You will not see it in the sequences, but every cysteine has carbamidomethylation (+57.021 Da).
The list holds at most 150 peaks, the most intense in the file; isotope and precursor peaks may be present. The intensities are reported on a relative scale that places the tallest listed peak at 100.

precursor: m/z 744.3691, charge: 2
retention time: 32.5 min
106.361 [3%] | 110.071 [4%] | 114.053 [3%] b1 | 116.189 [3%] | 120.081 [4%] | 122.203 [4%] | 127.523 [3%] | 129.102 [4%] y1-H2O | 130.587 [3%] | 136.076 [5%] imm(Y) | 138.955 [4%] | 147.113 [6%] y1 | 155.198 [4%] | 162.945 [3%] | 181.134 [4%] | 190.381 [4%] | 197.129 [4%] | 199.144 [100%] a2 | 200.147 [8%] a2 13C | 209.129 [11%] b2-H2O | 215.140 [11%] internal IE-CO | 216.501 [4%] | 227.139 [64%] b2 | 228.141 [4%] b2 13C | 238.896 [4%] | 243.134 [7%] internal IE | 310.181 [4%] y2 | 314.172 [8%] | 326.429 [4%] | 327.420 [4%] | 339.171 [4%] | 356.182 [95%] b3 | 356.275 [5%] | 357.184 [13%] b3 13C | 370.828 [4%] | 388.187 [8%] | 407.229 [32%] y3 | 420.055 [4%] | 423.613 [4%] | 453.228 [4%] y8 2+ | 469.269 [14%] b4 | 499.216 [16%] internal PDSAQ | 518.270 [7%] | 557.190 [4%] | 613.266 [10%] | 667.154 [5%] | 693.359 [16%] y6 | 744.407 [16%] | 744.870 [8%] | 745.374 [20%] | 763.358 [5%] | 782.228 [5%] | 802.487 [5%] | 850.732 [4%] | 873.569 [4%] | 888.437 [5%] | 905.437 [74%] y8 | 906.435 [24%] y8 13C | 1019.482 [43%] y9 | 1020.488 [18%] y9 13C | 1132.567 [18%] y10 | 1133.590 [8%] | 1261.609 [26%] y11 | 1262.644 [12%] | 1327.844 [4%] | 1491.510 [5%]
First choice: (ac)-AIEINPDSAQPYK - near certain, 99%
Calculated mass: 1486.7304 Da
Mass error: -4.5 ppm
Matched intensity: 73%
Order taken from the database: P6-D7, S8-Q10

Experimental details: The sample material stems from Homo sapiens. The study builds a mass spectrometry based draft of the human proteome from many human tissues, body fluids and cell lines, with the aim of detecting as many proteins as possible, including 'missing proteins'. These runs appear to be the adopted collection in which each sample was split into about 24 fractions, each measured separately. Protein digestion was performed with trypsin. Method used for fragmentation: HCD.